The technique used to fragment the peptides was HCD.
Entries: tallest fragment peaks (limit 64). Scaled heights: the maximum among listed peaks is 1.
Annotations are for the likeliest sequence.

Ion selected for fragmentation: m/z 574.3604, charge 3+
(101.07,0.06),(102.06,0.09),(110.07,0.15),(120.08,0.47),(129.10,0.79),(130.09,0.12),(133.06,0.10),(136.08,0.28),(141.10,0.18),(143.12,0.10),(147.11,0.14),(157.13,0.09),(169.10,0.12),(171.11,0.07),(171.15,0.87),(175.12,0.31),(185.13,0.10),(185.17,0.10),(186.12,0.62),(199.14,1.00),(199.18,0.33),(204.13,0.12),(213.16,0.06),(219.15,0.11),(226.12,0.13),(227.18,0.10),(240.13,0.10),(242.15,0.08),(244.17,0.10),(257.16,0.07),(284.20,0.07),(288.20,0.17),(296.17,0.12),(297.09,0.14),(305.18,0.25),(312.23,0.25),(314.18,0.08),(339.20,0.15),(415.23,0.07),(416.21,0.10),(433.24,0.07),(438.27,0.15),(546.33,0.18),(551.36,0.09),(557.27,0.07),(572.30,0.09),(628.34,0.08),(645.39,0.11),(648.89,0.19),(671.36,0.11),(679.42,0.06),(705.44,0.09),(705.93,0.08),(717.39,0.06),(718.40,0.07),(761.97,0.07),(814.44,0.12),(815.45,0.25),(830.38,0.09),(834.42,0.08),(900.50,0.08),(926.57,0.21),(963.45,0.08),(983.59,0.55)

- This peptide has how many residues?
  18 residues in total.

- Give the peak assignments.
  y2 at 204.13 | y3 at 305.18 | y4 at 433.24 | y5 at 546.33 | y6 at 645.39 | y10 at 983.59 | y14(2+) at 648.89 | y16(2+) at 761.97 | b2 at 199.14 | b3 at 312.23 | y2-H2O at 186.12 | y4-H2O at 415.23 | y4-NH3 at 416.21 | a2 at 171.15 | internal PAA at 240.13 | internal IGA at 242.15 | internal AGK at 257.16 | internal IIG at 284.20 | internal GAGK at 314.18 | internal PAAV at 339.20 | internal PAAVV at 438.27 | internal PAAVVL at 551.36 | imm Q at 101.07

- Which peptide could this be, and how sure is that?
  VVIIGAGKPAAVVLQTKG (confidence 0.99)

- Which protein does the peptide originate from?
  Neutral alpha-glucosidase AB (GANAB, Q14697), residues 892 to 909.

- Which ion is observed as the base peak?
  The ion b2 gives the peak at m/z 199.14; it corresponds to the first 2 residues (VV), charge 1+.

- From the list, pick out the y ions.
  y2, y3, y4, y5, y6, y10, y14 and y16.

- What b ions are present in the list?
  b2 and b3.